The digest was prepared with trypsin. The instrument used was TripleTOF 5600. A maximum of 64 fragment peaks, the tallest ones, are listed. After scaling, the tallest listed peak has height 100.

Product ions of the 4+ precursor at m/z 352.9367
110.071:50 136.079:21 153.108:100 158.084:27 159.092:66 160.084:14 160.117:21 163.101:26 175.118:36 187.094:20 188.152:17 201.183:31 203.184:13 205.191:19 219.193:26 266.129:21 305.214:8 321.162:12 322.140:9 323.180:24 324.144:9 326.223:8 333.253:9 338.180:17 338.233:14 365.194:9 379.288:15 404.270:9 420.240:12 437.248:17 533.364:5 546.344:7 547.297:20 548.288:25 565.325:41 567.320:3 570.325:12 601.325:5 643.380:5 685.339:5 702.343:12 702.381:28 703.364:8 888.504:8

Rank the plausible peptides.
(itraq8)-DTWHQVYR
Assignment confidence: 98%

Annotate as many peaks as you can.
159.092 (imm. W); 110.071 (imm. H); 175.118 (y1+); 702.381 (y5+); 548.288 (y4-NH3+); 136.079 (imm. Y); 547.297 (y4-H2O+); 338.180 (y2+); 437.248 (y3+); 420.240 (b1+); 321.162 (y2-NH3+); 365.194 (internal HQV); 305.214 (intact tag); 685.339 (y5-NH3+)